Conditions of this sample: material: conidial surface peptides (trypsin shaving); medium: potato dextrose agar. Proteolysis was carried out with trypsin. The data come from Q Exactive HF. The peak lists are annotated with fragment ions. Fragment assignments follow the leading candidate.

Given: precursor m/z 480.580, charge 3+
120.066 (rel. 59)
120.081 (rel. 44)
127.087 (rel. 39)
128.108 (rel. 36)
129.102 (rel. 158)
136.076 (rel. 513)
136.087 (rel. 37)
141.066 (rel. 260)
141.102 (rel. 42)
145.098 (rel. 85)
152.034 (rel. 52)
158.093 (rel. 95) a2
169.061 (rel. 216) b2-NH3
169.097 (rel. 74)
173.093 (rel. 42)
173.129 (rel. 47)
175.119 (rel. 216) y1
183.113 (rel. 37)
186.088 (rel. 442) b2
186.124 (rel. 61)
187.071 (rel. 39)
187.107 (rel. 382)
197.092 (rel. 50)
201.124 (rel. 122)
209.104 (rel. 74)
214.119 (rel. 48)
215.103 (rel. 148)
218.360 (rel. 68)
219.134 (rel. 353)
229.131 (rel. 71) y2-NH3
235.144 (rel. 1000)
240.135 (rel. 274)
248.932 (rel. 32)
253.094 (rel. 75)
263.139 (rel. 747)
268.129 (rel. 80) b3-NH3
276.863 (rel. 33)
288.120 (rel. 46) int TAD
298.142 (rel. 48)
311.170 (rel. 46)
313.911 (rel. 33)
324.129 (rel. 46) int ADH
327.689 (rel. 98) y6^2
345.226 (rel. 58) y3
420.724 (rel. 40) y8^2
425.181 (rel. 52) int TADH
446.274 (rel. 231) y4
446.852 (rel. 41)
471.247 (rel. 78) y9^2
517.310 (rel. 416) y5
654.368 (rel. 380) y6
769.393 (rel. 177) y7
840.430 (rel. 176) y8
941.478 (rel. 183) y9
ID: ANVDVTADHATVAR
Probability correct: 99%
Modifications: none | Matched intensity: 37% | Backbone bonds with an ion: 9 of 13 | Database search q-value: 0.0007 | Order not shown by the fragments: A1-N2, V3-V5, V12-A13